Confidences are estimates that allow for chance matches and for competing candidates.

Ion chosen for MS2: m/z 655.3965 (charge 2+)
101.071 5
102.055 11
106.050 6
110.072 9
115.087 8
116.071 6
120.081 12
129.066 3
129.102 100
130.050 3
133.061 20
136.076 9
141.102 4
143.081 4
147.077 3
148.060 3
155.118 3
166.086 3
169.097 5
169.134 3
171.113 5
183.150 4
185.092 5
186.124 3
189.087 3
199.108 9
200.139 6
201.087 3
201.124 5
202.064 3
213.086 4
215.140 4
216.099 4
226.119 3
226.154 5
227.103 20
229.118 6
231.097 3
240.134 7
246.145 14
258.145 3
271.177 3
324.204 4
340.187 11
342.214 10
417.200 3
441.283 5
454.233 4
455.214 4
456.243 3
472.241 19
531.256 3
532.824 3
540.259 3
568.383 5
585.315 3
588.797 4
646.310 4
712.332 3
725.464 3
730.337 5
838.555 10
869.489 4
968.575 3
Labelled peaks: 133.061 -> y1 | 246.145 -> y2 | 472.241 -> y4 | 968.575 -> y9 | 143.081 -> b2 | 271.177 -> b3 | 342.214 -> b4 | 441.283 -> b5 | 725.464 -> b8 | 838.555 -> b9 | 532.824 -> b11++ | 229.118 -> y2-NH3 | 454.233 -> y4-H2O | 455.214 -> y4-NH3 | 324.204 -> b4-H2O | 115.087 -> a2 | 340.187 -> int(IPE) | 102.055 -> immonium E
Proposed sequence: AAKAVGKVIPELN [99%]
Bond coverage: 8 of 12
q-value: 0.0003
Protein: Glyceraldehyde-3-phosphate dehydrogenase (D7RF66)
Residues: 211-223

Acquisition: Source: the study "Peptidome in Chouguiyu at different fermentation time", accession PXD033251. Source species: Siniperca chuatsi. Sample details: material: fermented fish (Chouguiyu); treatment: spontaneous fermentation; time: 8 days fermentation; extract: peptide extract (0.01 M HCl, ethanol deproteinised). Data were acquired on peptides that had not been treated with a protease. Run on Q Exactive HF, fragmented with HCD.